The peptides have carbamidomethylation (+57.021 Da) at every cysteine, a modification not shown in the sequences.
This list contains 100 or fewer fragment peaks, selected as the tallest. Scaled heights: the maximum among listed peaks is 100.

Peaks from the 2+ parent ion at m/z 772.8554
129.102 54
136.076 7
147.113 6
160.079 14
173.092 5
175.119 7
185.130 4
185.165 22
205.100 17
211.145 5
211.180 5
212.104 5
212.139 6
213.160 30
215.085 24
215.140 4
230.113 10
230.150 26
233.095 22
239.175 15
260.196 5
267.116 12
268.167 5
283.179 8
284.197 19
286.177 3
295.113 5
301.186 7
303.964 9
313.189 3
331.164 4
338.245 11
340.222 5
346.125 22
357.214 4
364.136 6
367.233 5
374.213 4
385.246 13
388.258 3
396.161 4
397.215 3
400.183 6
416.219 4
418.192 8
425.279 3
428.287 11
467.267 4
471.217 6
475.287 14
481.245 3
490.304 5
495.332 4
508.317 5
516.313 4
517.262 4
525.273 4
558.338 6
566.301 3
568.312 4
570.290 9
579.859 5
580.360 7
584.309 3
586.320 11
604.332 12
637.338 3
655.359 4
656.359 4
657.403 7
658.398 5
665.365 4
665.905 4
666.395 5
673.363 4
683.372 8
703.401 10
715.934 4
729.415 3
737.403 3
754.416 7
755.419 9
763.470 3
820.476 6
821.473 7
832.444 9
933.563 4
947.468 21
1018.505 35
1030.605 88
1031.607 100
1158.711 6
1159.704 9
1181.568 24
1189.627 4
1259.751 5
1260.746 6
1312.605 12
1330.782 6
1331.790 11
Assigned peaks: 129.10 y1-H2O; 136.08 Imm-Y; 147.11 y1; 205.10 a2; 215.09 b2-H2O; 233.10 b2; 260.20 y2; 346.13 b3-H2O; 364.14 b3; 388.26 y3; 396.16 int. TMY; 475.29 y4; 586.32 y5-H2O; 604.33 y5; 703.40 y6; 832.44 y7; 947.47 y8; 1018.51 y9; 1181.57 y10; 1312.61 y11
Ranked matches: {"MTMYADEVESQLK": "99%"}
Chemical formula: C65H105N15O24S2
Cleavages seen: 11 of 12
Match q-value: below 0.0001
Protein match: Nuclear cap-binding protein subunit 3 (NCBP3, Q53F19)
Location: 422-434
Species: Homo sapiens
Neutral mass: 1543.696 Da
Order taken from the database: M1-T2

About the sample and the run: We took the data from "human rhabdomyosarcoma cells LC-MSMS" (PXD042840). Species: Homo sapiens. The sample was digested using trypsin. Precursors were fragmented using HCD; instrument: Q Exactive HF.